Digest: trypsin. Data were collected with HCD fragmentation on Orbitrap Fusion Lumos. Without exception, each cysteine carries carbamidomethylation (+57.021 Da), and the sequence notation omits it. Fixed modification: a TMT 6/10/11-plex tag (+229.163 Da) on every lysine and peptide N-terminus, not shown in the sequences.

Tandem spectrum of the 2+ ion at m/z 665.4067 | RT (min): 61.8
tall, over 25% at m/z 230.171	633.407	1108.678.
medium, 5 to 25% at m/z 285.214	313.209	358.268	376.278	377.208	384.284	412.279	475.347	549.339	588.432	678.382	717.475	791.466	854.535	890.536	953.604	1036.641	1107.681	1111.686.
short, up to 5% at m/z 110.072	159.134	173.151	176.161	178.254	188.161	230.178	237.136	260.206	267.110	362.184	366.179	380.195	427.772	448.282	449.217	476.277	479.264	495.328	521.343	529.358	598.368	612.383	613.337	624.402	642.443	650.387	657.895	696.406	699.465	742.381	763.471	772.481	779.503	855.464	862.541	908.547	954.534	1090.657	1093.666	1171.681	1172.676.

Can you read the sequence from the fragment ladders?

From precursor m/z 665.4067 and charge 2+, the neutral mass comes to 1328.799 Da.

y fragments, read from the C-terminus, starting with one water and one proton (19.018):
y1 376.278: +357.260 = K(+229.16)
y2 475.347: +99.069 = V
y3 588.432: +113.085 = L/I
y4 717.475: +129.043 = E
y5 854.535: +137.060 = H
y6 953.604: +99.069 = V
How far from the last y ion to MH+? 376.20 = M(+15.99) with the terminal +229.16

The b ions, taken from the N-terminus, build up from a proton (1.007):
b1 377.208: +376.201 = M(+15.99) with the terminal +229.16
b2 476.277: +99.069 = V
b3 613.337: +137.060 = H
b4 742.381: +129.044 = E
b5 855.464: +113.083 = L/I
b6 954.534: +99.070 = V
MH+ less water exceeds the last b ion by 357.26, corresponding to K(+229.16)

The spectrum is assigned to M(ox)VHELVK, calculated mass 1328.789 Da. These steps cannot tell L from I.

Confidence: 99%
Matched peaks:
mz,ion
376.278,y1
475.347,y2
588.432,y3
717.475,y4
854.535,y5
427.772,y5^2
953.604,y6
377.208,b1
476.277,b2
613.337,b3
742.381,b4
855.464,b5
954.534,b6
358.268,y1-H2O
699.465,y4-H2O
412.279,b2-CH4SO
549.339,b3-CH4SO
678.382,b4-CH4SO
791.466,b5-CH4SO
890.536,b6-CH4SO
448.282,a2
633.407,parent-CH4SO^2
362.184,int(HEL-H2O)
366.179,int(VHE)
380.195,int(HEL)
479.264,int(VHEL)
110.072,imm(H)
230.171,cleaved tag